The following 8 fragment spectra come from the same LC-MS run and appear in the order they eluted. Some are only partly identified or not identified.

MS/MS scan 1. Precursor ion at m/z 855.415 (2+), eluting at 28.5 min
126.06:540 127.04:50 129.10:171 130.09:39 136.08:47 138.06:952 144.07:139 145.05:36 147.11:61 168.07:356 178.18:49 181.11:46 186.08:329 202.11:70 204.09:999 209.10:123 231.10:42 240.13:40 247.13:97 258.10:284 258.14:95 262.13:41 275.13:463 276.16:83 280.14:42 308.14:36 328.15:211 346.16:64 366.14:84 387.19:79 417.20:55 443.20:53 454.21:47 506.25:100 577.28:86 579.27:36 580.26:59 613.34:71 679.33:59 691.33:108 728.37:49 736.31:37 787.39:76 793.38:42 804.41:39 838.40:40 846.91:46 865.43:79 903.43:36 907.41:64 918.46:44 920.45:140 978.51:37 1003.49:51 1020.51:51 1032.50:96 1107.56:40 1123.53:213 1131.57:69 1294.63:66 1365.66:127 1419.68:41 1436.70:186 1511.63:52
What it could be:
1. SKEEQ(deam)ELHDIHSTR: 0.60
Measured neutral mass: 1708.815 Da
Peaks accounted for: 328.15 -> b3-17, 613.34 -> y5, 728.37 -> y6, 865.43 -> y7, 978.51 -> y8, 1107.56 -> y9

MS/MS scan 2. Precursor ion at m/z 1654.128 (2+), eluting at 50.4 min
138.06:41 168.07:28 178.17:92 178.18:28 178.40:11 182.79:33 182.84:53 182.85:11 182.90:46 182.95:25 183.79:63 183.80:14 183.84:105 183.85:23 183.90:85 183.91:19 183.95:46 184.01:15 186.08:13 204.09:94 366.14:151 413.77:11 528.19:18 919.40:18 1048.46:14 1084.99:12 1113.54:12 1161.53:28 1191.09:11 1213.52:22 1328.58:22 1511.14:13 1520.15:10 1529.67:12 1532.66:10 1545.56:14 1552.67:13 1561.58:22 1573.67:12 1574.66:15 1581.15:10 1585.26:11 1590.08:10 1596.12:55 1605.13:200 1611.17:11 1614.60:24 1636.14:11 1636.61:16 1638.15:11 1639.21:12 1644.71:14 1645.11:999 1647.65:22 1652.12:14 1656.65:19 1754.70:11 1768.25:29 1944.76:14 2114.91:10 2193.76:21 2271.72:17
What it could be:
1. EGSS(ph)EKDEGEQEEEEGETEAEGEGEEAEAK: 0.20
2. EGS(ph)SEKDEGEQEEEEGETEAEGEGEEAEAK: 0.15
3. EGSSEKDEGEQEEEEGET(ph)EAEGEGEEAEAK: 0.15
The site of the modification is ambiguous.
Measured neutral mass: 3306.241 Da
Peaks accounted for, assuming the first: 919.40 -> y9, 1545.56 -> b28(2+), 1605.13 -> precursor-98(2+), 1645.11 -> precursor-18(2+), 1647.65 -> y16-17

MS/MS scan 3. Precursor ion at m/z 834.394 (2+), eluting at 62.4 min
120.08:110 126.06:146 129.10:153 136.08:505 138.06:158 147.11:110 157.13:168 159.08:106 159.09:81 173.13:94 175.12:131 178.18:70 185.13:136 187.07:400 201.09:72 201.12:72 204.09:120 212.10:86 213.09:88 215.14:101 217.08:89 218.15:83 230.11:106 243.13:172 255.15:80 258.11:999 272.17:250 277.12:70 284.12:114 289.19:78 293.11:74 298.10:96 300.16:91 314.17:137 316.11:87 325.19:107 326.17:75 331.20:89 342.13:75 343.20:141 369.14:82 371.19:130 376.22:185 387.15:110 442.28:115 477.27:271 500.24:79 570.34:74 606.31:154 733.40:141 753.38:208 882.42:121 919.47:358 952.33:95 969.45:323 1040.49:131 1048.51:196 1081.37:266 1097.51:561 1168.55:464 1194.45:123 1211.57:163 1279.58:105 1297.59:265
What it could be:
1. ADALQ(deam)AGASQ(deam)FETSAAK: 0.99
Elemental formula: C70H110N18O29; Matched intensity: 60%; Bonds covered: 15 of 16; Measured neutral mass: 1666.773 Da; Order taken from the database: A1-D2
Peaks accounted for: 120.08 -> immonium F, 129.10 -> y1-18, 147.11 -> y1, 157.13 -> int(AL-28), 159.08 -> a2, 185.13 -> int(AL), 187.07 -> b2, 201.09 -> int(Q(deam)A), 201.12 -> y2-17, 215.14 -> int(LQ(deam)-28), 217.08 -> int(SQ(deam)), 218.15 -> y2, 230.11 -> a3, 243.13 -> int(LQ(deam)), 258.11 -> b3, 277.12 -> int(Q(deam)F), 289.19 -> y3, 300.16 -> int(DAL), 314.17 -> int(ALQ(deam)), 343.20 -> a4, 371.19 -> b4, 376.22 -> y4, 477.27 -> y5, 500.24 -> b5, 606.31 -> y6, 753.38 -> y7, 882.42 -> y8, 969.45 -> y9, 1040.49 -> y10, 1097.51 -> y11, 1168.55 -> y12, 1279.58 -> y13-18, 1297.59 -> y13

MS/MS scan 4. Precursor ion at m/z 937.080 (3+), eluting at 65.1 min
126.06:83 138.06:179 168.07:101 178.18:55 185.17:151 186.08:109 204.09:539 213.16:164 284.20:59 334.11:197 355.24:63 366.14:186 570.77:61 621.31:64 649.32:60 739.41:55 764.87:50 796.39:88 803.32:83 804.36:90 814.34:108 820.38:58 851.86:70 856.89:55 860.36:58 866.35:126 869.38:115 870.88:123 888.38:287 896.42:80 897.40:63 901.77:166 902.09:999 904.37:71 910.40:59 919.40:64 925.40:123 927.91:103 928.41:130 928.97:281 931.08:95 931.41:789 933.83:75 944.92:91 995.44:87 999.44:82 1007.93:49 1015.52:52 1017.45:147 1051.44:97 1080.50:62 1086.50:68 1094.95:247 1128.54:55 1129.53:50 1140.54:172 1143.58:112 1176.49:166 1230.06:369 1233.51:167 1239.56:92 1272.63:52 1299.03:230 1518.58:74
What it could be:
1. LVMNYSSSSQ(deam)EMGDHQ(deam)YTIIC(cam)SEK: 0.70
Measured neutral mass: 2808.218 Da
Peaks accounted for: 185.17 -> a2, 213.16 -> b2, 621.31 -> b5, 866.35 -> y22(3+), 931.08 -> precursor-18(3+), 1007.93 -> y17(2+), 1051.44 -> y18(2+), 1094.95 -> y19(2+), 1176.49 -> y20(2+), 1233.51 -> y21(2+), 1299.03 -> y22(2+)

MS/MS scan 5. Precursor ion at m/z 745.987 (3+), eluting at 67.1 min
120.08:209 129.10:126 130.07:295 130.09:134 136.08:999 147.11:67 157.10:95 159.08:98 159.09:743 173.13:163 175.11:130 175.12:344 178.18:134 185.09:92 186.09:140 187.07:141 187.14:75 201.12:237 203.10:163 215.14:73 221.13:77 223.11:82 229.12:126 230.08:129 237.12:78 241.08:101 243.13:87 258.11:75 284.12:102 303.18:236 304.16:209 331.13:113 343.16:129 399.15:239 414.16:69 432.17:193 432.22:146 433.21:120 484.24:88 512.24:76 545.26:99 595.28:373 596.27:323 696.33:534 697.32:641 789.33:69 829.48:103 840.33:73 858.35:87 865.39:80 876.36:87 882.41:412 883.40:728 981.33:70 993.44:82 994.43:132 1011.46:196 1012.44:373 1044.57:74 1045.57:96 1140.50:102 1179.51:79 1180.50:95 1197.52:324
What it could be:
1. TTNDLEDSYGQ(deam)EWTYEQR: 0.85
2. TTNDLEDSYGQEWTYEQ(deam)R: 0.10
The site of the modification is ambiguous.
Elemental formula: C95H134N24O39; Matched intensity: 58%; Bonds covered: 14 of 17; Measured neutral mass: 2234.939 Da; Order taken from the database: N3-D4, E6-D7
Peaks accounted for, assuming the first: 136.08 -> immonium Y, 159.08 -> int(GQ(deam)-28), 159.09 -> immonium W, 175.11 -> a2, 175.12 -> y1, 185.09 -> b2-18, 187.07 -> int(GQ(deam)), 201.12 -> int(DL-28), 203.10 -> b2, 215.14 -> int(LE-28), 229.12 -> int(DL), 230.08 -> int(ND), 243.13 -> int(LE), 258.11 -> int(EQ), 303.18 -> y2, 331.13 -> int(TND), 343.16 -> int(NDL), 414.16 -> b4-18, 432.17 -> b4, 432.22 -> y3, 545.26 -> b5, 595.28 -> y4, 696.33 -> y5, 789.33 -> b7, 858.35 -> b8-18, 865.39 -> y6-17, 876.36 -> b8, 882.41 -> y6, 993.44 -> y7-18, 994.43 -> y7-17, 1011.46 -> y7, 1140.50 -> y8, 1179.51 -> y9-18, 1180.50 -> y9-17, 1197.52 -> y9

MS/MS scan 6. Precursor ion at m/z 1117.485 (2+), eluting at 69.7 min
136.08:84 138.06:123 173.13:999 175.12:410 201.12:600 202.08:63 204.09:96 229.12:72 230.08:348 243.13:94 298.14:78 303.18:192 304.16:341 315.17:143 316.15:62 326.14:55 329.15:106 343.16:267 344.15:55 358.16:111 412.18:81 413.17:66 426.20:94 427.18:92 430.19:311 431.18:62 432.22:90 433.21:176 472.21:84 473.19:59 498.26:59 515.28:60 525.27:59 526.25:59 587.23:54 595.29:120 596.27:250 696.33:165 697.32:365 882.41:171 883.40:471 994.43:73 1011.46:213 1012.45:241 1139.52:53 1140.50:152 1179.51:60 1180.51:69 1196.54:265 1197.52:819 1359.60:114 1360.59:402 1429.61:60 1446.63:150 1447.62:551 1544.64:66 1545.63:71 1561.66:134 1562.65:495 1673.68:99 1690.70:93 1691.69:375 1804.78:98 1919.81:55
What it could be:
1. TVNDLEDSYGQ(deam)QWTYEQ(deam)R: 0.70
2. TVNDLEDSYGQQ(deam)WTYEQ(deam)R: 0.25
The site of the modification is ambiguous.
Measured neutral mass: 2232.955 Da
Peaks accounted for, assuming the first: 136.08 -> immonium Y, 173.13 -> a2, 175.12 -> y1, 201.12 -> b2, 202.08 -> int(ND-28), 229.12 -> int(DL), 230.08 -> int(ND), 243.13 -> int(LE), 298.14 -> b3-17, 304.16 -> y2, 315.17 -> b3, 329.15 -> int(VND), 343.16 -> int(NDL), 358.16 -> int(DLE), 412.18 -> b4-18, 413.17 -> b4-17, 430.19 -> b4, 433.21 -> y3, 472.21 -> int(NDLE), 525.27 -> b5-18, 526.25 -> b5-17, 596.27 -> y4, 697.32 -> y5, 883.40 -> y6, 994.43 -> y7-17, 1011.46 -> y7, 1140.50 -> y8, 1179.51 -> y9-18, 1180.51 -> y9-17, 1197.52 -> y9, 1360.59 -> y10, 1429.61 -> y11-18, 1447.62 -> y11, 1544.64 -> y12-18, 1545.63 -> y12-17, 1562.65 -> y12, 1673.68 -> y13-18, 1691.69 -> y13, 1804.78 -> y14, 1919.81 -> y15

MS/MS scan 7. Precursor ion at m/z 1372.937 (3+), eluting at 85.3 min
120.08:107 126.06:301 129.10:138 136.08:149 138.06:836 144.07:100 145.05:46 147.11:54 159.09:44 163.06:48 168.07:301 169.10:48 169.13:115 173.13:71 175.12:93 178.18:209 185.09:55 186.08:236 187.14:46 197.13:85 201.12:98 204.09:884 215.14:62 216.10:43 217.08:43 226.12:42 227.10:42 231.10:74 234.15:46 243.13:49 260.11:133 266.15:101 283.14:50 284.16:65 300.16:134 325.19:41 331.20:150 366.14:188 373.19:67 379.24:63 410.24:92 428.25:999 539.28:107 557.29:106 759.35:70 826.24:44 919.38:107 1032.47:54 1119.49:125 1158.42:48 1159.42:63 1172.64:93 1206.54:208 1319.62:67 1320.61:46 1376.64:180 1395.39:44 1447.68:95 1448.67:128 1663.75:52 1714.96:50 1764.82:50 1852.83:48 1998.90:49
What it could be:
1. SC(cam)GSSC(cam)ADSFVSSSSSQPVSIFSTSQ(deam)AGLSSLC(cam)SDEPPSK via the M+1 peak: 0.90
Elemental formula: C167H263N45O70S3; Matched intensity: 39%; Bonds covered: 16 of 39; Measured neutral mass: 4115.789 Da (M+1 peak); Order taken from the database: S1-V11, S12-I21, F22-T24, S25-Q26, S34-D35
Peaks accounted for: 120.08 -> immonium F, 129.10 -> y1-18, 147.11 -> y1, 234.15 -> y2, 266.15 -> int(PVS-18), 284.16 -> int(PVS), 325.19 -> int(QPV), 331.20 -> y3, 410.24 -> y4-18, 428.25 -> y4, 539.28 -> y5-18, 557.29 -> y5, 759.35 -> y7, 919.38 -> y8, 1032.47 -> y9, 1119.49 -> y10, 1158.42 -> b11, 1159.42 -> b11 isotope, 1206.54 -> y11, 1319.62 -> y12, 1376.64 -> y13, 1447.68 -> y14, 1448.67 -> y14 isotope, 1663.75 -> y16, 1998.90 -> y19

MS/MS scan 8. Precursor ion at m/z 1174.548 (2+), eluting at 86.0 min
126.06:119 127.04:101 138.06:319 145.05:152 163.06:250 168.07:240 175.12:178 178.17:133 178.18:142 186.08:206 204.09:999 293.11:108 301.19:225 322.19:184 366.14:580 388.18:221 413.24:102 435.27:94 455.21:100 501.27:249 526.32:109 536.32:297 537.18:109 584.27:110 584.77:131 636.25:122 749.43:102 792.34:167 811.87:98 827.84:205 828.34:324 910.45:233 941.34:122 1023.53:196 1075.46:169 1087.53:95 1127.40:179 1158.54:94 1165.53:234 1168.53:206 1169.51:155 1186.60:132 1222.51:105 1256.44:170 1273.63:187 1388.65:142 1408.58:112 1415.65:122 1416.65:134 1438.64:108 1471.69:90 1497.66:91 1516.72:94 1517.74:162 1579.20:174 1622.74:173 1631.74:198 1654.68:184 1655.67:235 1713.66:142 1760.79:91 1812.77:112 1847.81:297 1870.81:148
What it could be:
1. SSNVLSEDQDSYLC(cam)N(deam)VTLFR: 0.95
Elemental formula: C99H154N26O38S; Matched intensity: 30%; Bonds covered: 14 of 19; Measured neutral mass: 2347.081 Da; Order taken from the database: S1-V4, C14-V16
Peaks accounted for: 175.12 -> y1, 322.19 -> y2, 388.18 -> b4, 435.27 -> y3, 501.27 -> b5, 536.32 -> y4, 910.45 -> y7, 1023.53 -> y8, 1075.46 -> b10, 1165.53 -> precursor-18(2+), 1186.60 -> y9, 1273.63 -> y10, 1388.65 -> y11, 1438.64 -> b13, 1516.72 -> y12, 1631.74 -> y13, 1760.79 -> y14, 1812.77 -> b16, 1847.81 -> y15

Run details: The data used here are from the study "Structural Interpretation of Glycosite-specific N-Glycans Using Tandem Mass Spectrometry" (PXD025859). Sample conditions: organism: Mus musculus; material: brain; treatment: sialidase. Digestion: trypsin. The measurements used Orbitrap Fusion Lumos as the mass spectrometer and HCD for fragmentation.